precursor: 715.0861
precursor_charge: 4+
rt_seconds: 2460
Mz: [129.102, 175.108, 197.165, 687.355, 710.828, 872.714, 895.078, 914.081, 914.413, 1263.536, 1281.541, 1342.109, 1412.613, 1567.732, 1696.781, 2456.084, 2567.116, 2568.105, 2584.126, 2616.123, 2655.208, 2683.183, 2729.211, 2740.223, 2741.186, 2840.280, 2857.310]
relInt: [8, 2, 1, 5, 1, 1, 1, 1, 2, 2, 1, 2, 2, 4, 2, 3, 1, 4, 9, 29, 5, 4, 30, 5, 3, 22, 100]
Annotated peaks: 175.108 -> y2 +GV | 1567.732 -> y13 | 1696.781 -> y14 +E | 2456.084 -> y21 | 2616.123 -> y22 +C[+57.0215] | 872.714 -> y22^3+ | 2729.211 -> y23 +I | 2584.126 -> b21 | 2683.183 -> b22 +V | 1342.109 -> b22^2+ | 895.078 -> b22^3+ | 2740.223 -> b23 +G | 914.081 -> b23^3+ | 2567.116 -> b21-NH3 | 2655.208 -> a22 | 710.828 -> precursor-NH3^4+ | 2857.310 -> precursor | 914.413 -> b23^3+ isotope
Call: KIC[+57.0215]TRSGNEDEFRDMVTRC[+57.0215]NNVGV
ID confidence: 0.90
Not ruled out: nothing close
Mods: carbamidomethylation on C3 and carbamidomethylation on C19; Theoretical neutral mass: 2856.3065 Da; Mass error: +3.1 ppm; Bonds covered: 8 of 23; Observed mass: 2856.315 Da

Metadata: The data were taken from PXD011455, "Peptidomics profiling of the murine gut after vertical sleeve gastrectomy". Species: Mus musculus. Recorded for this sample: extract: 80% acetonitrile supernatant, HLB solid phase extraction, reduced and alkylated peptides. Keep in mind that nobody digested this sample with a protease before measuring it. Run on Q Exactive.